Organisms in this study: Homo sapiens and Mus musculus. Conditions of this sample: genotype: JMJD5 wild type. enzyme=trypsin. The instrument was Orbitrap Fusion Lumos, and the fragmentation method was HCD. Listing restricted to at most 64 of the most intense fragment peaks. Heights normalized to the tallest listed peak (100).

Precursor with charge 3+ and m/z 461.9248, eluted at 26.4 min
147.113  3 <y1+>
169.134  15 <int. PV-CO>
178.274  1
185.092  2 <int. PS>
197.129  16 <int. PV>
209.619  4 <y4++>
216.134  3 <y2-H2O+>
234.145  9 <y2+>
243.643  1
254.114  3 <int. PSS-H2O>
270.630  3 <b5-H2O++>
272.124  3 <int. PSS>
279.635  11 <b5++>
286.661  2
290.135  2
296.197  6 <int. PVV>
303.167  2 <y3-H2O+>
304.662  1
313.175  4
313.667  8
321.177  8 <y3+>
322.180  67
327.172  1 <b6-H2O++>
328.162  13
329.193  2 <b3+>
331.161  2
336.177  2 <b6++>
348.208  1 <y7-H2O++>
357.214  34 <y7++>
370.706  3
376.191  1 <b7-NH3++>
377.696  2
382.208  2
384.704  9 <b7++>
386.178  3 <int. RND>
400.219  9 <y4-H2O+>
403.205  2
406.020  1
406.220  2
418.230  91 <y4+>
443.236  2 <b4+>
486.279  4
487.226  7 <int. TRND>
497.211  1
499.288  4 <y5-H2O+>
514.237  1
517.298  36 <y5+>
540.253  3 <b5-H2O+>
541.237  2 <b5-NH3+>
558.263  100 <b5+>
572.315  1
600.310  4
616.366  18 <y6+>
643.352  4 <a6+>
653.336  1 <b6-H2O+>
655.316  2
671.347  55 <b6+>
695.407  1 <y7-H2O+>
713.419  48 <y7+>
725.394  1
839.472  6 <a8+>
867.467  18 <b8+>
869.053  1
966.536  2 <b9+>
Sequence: ATRNDLPVVPSSK (99%)
Mods: none
Monoisotopic mass: 1382.7518 Da
Share of listed intensity explained: 81%
Bonds covered: 10 of 12
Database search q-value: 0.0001
Source protein: Tyrosine-protein phosphatase non-receptor type 13 (PTPN13, Q12923)
Protein positions: 1962-1974
Organism: Homo sapiens
Precursor neutral mass: 1382.753 Da
Residues the ladder does not order: A1-R3